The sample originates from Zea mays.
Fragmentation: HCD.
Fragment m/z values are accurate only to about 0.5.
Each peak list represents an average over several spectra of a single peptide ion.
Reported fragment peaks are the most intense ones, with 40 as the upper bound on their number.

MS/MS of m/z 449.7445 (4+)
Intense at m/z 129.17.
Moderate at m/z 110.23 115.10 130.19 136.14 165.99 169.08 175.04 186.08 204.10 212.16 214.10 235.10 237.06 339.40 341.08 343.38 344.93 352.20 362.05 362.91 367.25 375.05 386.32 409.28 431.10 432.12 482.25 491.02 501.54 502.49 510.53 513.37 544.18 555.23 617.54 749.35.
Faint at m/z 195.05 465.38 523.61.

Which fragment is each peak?
ion	m/z
y2	204.10
y3	341.08
y5	555.23
y7	749.35
y9²⁺	482.25
y12²⁺	617.54
b6²⁺	339.40
y1-H2O	129.17
y2-H2O	186.08
b2-H2O	212.16
immonium H	110.23

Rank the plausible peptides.
TKPHVNVGTLGHVDHGK (very strong, 99%)

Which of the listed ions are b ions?
b6.

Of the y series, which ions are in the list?
y2, y3, y5, y7, y9 and y12.

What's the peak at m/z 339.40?
m/z 339.40 is labelled b6²⁺, which refers to the first 6 residues (TKPHVN), charge 2+.